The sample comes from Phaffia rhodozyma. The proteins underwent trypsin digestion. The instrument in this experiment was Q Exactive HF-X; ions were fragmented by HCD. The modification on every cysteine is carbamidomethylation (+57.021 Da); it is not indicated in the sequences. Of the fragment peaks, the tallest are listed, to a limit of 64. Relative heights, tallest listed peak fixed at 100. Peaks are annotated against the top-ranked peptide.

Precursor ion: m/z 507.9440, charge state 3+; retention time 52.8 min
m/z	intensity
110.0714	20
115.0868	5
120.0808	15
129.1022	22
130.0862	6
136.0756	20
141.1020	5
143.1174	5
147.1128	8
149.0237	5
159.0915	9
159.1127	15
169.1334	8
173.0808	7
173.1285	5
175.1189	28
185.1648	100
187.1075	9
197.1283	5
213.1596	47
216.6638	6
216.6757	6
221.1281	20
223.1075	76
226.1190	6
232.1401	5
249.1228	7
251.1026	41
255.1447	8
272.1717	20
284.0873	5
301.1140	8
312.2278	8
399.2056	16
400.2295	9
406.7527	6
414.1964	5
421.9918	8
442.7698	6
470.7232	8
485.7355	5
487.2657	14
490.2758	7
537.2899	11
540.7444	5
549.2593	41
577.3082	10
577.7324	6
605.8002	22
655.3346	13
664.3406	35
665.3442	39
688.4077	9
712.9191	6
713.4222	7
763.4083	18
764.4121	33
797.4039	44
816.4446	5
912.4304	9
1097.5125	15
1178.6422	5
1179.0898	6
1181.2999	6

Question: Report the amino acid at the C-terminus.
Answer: That is arginine (R).

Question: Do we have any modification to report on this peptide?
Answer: No, none.

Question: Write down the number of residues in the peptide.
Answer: The peptide has 13 residues.

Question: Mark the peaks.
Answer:
175.12: y1 +R
272.17: y2 +P
400.23: y3 +Q
537.29: y4 +H
797.40: y6 +PY
399.21: y6^2
912.43: y7 +D
1097.51: y9 +GQ
549.26: y9^2
605.80: y10^2 +I
655.33: y11^2 +V
213.16: b2 +LV
312.23: b3 +V
255.14: y2-17
540.74: y9-17^2
665.34: b12-18^2
185.16: a2
226.12: int. QP
301.11: int. GQD
414.20: int. IGQD
110.07: immonium H
136.08: immonium Y

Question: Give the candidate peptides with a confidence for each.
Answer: LVVIGQDPYHQPR - almost certain, 99%
Likely interfering peptide: SYVSSFAPR (2+, m/z 507.26): b2 251.10, y4 490.28, y5 577.31, y6 664.34, y7 763.41